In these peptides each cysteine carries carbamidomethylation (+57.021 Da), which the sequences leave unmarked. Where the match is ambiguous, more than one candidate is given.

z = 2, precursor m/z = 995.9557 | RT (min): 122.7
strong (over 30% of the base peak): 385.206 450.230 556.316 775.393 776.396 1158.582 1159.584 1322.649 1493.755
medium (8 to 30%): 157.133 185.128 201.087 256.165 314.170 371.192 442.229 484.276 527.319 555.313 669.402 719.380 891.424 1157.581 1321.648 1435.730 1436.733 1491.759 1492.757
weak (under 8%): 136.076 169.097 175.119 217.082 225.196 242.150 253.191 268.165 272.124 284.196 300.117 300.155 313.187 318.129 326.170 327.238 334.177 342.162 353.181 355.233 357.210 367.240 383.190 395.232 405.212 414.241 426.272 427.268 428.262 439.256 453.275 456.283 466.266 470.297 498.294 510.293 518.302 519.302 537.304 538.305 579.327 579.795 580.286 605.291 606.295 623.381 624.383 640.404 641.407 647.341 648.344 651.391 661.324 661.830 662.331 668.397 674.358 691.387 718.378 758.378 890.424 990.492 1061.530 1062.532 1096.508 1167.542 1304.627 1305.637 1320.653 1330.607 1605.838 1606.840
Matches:
  TDTLTEYASWEDYVAAR: probable
Mods: none; Cleavages seen: 7 of 16; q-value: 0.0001; Protein: Adhesion G protein-coupled receptor L1 (Adgrl1, Q80TR1); Residues: 179-195; Measured neutral mass: 1989.897 Da
Labelled peaks:
Imm-Y	136.076
y1	175.119
b2	217.082
b3-H2O	300.117
b3	318.129
y5	579.327
y9	1096.508
y10	1167.542
y11	1330.607
Probably co-isolated: AIAELGIYPAVDPLDSTSR, 2+, precursor 994.52. Ions: b2 185.128, b3 256.165, b4 385.206, y4 450.230, b5 498.294, b6 555.313, b7 668.397, y7 775.393, y8 890.424, y11 1157.581, y12 1320.653

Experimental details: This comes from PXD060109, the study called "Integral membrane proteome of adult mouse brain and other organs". Sample species: Mus musculus. Experimental condition: genotype: wild type; material: forebrain; extract: integral membrane fraction (carbonate-extracted); time: adult. Proteins were proteolysed with trypsin.